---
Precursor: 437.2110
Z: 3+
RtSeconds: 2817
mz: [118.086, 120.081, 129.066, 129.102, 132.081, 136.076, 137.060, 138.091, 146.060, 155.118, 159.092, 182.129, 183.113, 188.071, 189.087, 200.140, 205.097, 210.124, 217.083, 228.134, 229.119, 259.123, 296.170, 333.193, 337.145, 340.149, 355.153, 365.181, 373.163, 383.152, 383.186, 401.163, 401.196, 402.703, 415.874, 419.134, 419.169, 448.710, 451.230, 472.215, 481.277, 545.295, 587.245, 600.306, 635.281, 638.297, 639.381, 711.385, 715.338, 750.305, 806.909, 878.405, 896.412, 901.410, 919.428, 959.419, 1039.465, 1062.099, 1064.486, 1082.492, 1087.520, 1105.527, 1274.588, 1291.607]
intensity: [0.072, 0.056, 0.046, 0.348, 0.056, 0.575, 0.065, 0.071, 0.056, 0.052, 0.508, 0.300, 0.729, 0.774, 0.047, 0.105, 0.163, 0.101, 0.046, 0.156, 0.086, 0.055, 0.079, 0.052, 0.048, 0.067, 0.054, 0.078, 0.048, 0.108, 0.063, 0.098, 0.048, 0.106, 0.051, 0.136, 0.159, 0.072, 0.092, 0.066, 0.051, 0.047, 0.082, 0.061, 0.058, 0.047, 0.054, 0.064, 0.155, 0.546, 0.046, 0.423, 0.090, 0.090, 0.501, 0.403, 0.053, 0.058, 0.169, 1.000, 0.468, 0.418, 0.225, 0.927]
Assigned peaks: {"205.097": "y1+", "333.193": "y2+", "402.703": "y6++", "919.428": "y7+", "1082.492": "y8+", "228.134": "b2+", "1105.527": "b9+", "901.410": "y7-H2O+", "1064.486": "y8-H2O+", "210.124": "b2-H2O+", "959.419": "b8-H2O+", "1087.520": "b9-H2O+", "200.140": "a2+", "472.215": "internal DREA", "136.076": "imm(Y)", "159.092": "imm(W)"}
Candidate sequences:
1. QVYDREADKW (prob. 0.99)
Chemical formula: C58H84N16O19 | Calculated mass: 1308.6099 Da | Cleavages seen: 5 of 9 | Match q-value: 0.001 | Protein: Kelch-like protein 36 (KLHL36, Q8N4N3) | Precursor neutral mass: 1308.611 Da | Order not fixed by the main ion series: Q1-V2, R5-D8

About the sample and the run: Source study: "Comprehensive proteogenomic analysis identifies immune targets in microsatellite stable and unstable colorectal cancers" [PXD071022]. The sample derives from Homo sapiens. The sample: material: primary tumor tissue (large intestine); clinical group: colorectal adenocarcinoma; extract: HLA class I peptides (W6/32 immunoprecipitation). The peptides went into the measurement without being digested by a protease. The spectra were recorded on Orbitrap Ascend.